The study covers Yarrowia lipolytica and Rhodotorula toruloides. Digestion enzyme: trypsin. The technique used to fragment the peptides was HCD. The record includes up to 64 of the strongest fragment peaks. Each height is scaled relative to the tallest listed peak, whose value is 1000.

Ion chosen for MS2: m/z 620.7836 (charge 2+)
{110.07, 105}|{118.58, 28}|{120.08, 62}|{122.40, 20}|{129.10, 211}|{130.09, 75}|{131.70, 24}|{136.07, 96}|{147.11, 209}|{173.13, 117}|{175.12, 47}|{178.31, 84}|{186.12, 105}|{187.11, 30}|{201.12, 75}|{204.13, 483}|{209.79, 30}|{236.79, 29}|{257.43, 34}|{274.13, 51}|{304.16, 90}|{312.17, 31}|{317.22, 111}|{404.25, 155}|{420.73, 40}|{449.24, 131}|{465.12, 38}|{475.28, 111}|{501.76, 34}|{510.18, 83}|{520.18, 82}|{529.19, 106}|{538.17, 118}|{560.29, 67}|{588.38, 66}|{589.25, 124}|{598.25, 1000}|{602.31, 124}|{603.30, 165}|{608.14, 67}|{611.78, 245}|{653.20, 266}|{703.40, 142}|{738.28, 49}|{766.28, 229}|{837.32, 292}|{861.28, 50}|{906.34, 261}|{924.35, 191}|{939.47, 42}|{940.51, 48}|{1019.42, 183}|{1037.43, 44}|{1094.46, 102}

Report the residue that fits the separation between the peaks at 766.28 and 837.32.
The difference is 71.04, which corresponds to alanine (A), residue mass 71.04.

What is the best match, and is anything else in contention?
C(+125.05)DGHDLASLGK (confidence 99%)

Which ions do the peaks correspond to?
204.13 (y2) | 837.32 (b7) | 653.20 (b5) | 906.34 (b8-H2O) | 611.78 (precursor-H2O²⁺) | 766.28 (b6) | 129.10 (y1-H2O) | 147.11 (y1) | 924.35 (b8) | 1019.42 (b9-H2O) | 404.25 (y4) | 703.40 (y7) | 449.24 (y9²⁺) | 538.17 (b4) | 173.13 (int(SL-CO)) | 475.28 (y5) | 317.22 (y3) | 186.12 (y2-H2O) | 110.07 (imm H) | 1094.46 (b10) | 510.18 (a4) | 201.12 (int(SL)) | 130.09 (y1-NH3) | 588.38 (y6) | 738.28 (a6) | 1037.43 (b9) | 420.73 (y8²⁺) | 187.11 (y2-NH3)

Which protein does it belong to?
Cyclopropane-fatty-acyl-phospholipid synthase (FGENESH: predicted gene_4.199, A0A0K3CDA0, Rhodotorula toruloides), residues 105 to 115 (not unique: other genes encoding it, 1).

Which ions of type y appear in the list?
y1, y2, y3, y4, y5, y6, y7, y8 and y9.